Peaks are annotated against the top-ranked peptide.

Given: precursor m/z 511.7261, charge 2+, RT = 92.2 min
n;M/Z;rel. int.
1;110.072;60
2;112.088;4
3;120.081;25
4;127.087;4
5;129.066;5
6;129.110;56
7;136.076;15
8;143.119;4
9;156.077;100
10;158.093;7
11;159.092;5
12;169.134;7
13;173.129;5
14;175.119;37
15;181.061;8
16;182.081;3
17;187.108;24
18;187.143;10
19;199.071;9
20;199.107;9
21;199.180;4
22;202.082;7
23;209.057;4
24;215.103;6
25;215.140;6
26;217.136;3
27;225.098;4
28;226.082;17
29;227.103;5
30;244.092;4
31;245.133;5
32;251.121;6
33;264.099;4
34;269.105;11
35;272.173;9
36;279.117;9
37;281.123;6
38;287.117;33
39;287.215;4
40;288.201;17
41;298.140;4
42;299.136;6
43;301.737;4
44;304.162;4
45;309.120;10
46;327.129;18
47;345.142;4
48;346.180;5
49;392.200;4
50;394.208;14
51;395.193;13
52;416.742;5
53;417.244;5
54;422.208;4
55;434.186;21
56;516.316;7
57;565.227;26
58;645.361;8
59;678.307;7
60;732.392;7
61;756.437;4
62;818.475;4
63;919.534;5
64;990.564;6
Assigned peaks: [(156.08, "y1"), (287.12, "y2"), (434.19, "y3"), (565.23, "y4"), (678.31, "y5"), (244.09, "b2"), (345.14, "b3"), (269.11, "y2-H2O"), (226.08, "b2-H2O"), (327.13, "b3-H2O"), (187.14, "internal-TL-CO"), (215.14, "internal-TL"), (217.14, "internal-LM-CO"), (245.13, "internal-LM"), (251.12, "internal-MF-CO"), (279.12, "internal-MF"), (346.18, "internal-TLM"), (392.20, "internal-LMF"), (110.07, "imm. H"), (120.08, "imm. F")]
Assignment: ENTLMFMH 99%
PTMs: none | Error: +1.5 ppm | Bond coverage: 6 of 7 | Source protein: NADH-ubiquinone oxidoreductase chain 4 (MT-ND4, P03905) | Taxon: Homo sapiens | Termini: one end was not made by the enzyme

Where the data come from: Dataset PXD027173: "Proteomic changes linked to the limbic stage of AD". The sample was sourced from Homo sapiens. Experimental condition: material: brain tissue, entorhinal cortex; clinical group: Alzheimer's disease (Braak stage III-IV); extract: NAS-d3 chemical acetylation, unenriched peptides (global proteome and acetylome). Protease for the digest: trypsin. The peptide ions were fragmented by HCD; the mass spectrometer was Q Exactive HF.